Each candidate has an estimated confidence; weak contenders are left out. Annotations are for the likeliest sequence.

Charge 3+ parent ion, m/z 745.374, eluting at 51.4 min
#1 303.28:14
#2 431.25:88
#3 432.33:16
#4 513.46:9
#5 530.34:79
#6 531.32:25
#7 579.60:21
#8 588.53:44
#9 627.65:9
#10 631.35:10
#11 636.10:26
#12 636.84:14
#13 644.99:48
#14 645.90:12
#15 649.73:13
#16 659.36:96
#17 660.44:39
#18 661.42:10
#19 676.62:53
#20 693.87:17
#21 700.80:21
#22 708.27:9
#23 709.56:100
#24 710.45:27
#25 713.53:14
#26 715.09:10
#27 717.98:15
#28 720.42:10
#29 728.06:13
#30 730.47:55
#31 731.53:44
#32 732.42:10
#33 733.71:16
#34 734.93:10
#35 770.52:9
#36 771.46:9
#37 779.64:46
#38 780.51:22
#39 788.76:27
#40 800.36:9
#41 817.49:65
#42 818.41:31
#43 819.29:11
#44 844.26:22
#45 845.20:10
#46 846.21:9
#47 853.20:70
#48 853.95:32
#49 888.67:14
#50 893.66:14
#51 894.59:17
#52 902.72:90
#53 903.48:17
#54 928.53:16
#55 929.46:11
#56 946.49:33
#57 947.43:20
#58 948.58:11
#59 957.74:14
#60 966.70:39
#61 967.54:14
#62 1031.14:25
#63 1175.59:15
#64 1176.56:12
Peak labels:
303.28: y2 +QR
431.25: y3 +Q
530.34: y4 +V
659.36: y5 +E
730.47: y6 +A
817.49: y7 +S
946.49: y8 +E
1175.59: b10
588.53: b10^2
644.99: b11^2 +L
709.56: b12^2 +E
853.20: b15^2 +SAE
902.72: b16^2 +V
966.70: b17^2 +Q
779.64: b14-H2O^2
893.66: b16-H2O^2
432.33: y3 iso1
531.32: y4 iso1
660.44: y5 iso1
818.41: y7 iso1
947.43: y8 iso1
1176.56: b10 iso1
Putative peptide: NQLRDNDFTALESAEVQQR, probability 0.99
Chemical formula: C92H148N30O35; Calculated monoisotopic mass: 2233.0723 Da; Explained intensity: 60%; Bonds covered: 8 of 18; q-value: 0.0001; Measured neutral mass: 2233.100 Da; Order taken from the database: N1-A10, Q18-R19

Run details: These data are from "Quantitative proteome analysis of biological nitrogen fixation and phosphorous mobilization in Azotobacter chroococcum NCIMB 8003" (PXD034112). Conditions of this sample: organism: Azotobacter chroococcum; strain: NCIMB 8003; material: cells. The digesting enzyme was trypsin. Instrument used: Orbitrap Fusion. Fragmentation used: CID. The fragment scans are low resolution (about ±0.5 m/z).